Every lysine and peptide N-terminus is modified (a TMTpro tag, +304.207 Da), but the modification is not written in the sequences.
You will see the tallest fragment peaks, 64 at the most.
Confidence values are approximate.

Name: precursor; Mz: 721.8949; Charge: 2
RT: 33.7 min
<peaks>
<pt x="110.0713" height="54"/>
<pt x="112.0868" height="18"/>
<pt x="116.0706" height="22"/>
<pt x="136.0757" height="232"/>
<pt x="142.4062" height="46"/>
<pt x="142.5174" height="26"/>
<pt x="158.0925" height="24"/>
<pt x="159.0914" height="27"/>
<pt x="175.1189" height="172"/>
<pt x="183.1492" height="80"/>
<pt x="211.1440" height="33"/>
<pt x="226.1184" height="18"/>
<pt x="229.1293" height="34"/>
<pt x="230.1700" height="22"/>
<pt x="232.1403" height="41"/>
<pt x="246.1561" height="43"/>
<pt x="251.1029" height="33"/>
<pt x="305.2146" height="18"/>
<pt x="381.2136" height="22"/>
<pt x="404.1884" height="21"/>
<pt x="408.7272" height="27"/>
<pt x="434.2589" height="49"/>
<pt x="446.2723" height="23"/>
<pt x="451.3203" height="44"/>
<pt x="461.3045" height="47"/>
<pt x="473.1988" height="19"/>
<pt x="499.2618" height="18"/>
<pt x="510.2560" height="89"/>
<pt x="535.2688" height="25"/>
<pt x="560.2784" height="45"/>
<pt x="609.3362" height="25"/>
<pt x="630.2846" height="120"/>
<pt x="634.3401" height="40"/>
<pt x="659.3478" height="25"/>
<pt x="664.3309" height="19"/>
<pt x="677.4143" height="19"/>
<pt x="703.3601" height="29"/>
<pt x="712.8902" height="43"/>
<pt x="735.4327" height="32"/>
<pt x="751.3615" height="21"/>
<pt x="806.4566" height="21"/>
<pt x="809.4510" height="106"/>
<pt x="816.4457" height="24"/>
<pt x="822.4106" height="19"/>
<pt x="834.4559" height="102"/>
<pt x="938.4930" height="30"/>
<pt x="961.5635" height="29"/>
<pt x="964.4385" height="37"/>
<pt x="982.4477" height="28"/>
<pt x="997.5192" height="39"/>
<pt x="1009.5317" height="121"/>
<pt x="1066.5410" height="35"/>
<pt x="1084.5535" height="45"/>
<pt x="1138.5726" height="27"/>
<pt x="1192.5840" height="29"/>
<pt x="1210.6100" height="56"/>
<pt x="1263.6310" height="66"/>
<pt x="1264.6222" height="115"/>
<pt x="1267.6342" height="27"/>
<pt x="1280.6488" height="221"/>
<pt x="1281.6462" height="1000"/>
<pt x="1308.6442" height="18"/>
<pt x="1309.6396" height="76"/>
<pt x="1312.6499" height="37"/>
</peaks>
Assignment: EAESIYSLAR, secure, 99%
PTMs: only the fixed ones; Elemental formula: C57[13C]7H104N14[15N]2O21; Explained intensity: 31%; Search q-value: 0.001; Organism: Mus musculus; Observed mass: 1441.775 Da; Order not fixed by the main ion series: S4-I5
Peaks accounted for:
ion	m/z
y1	175.1189
y2	246.1561
y4	446.2723
y5	609.3362
y7	809.4510
y8	938.4930
y9	1009.5317
b1	434.2589
b3	634.3401
b5	834.4559
b6	997.5192
b7	1084.5535
y1-NH3	158.0925
y2-NH3	229.1293
b4-H2O	703.3601
b5-H2O	816.4457
b7-H2O	1066.5410
a5	806.4566
p-H2O^2	712.8902
R-NH3 immonium	112.0868
Y immonium	136.0757
cleaved tag	305.2146

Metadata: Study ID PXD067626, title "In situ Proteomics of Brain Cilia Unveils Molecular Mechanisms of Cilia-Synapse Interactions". Sample organism: Mus musculus. Experimental condition: extract: streptavidin-enriched biotinylated proteins; fraction: fraction 3. Digest: trypsin. Fragmentation was carried out by HCD.